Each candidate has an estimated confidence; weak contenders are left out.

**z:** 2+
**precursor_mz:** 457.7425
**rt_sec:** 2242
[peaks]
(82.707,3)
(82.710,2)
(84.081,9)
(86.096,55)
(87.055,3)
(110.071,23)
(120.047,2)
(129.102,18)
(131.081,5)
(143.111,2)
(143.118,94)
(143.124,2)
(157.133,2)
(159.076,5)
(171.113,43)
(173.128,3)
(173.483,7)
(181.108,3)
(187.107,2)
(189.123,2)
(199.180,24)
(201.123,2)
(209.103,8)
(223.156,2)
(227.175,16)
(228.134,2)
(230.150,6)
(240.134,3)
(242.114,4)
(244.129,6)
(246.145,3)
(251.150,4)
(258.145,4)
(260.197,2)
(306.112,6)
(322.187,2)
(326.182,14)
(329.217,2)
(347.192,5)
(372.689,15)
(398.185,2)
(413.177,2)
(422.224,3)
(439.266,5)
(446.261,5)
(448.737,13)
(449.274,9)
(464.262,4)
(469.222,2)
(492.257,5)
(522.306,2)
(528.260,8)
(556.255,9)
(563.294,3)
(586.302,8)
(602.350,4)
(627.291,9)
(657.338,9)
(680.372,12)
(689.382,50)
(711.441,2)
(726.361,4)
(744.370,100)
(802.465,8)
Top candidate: AVSAM[Oxidation]LHAV (prob. 99%)
Modifications: oxidation on M5; Bond coverage: 7 of 8; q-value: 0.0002
Interpreted peaks: 86.096 L/I immonium; 110.071 H immonium; 131.081 int. SA-CO; 143.118 a2; 159.076 int. SA; 171.113 b2; 181.108 int. HA-CO; 187.107 int. VS; 189.123 y2; 209.103 int. HA; 223.156 int. LH-CO; 230.150 a3; 240.134 b3-H2O; 251.150 int. LH; 258.145 b3; 306.112 int. SAM[Oxidation]; 322.187 int. LHA; 326.182 y3; 372.689 y7++; 398.185 int. M[Oxidation]LH; 422.224 y8++; 439.266 y4; 448.737 prec-H2O++; 469.222 int. AM[Oxidation]LH; 522.306 y5-CH4SO; 586.302 y5; 657.338 y6; 680.372 y7-CH4SO; 726.361 b7; 744.370 y7

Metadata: The sample derives from Homo sapiens. Sample details: run type: fraction series; strain: SK-N-MC expressing HLA-A*02:01; material: cells; health: Ewing sarcoma; treatment: interferon gamma; dose: 100 IU/mL; time: 24 h; extract: HLA class I peptides (bb7.2 immunoprecipitation); fraction: 9. No protease was added before measurement. Tandem mass spectra were obtained on Orbitrap Fusion by means of HCD fragmentation.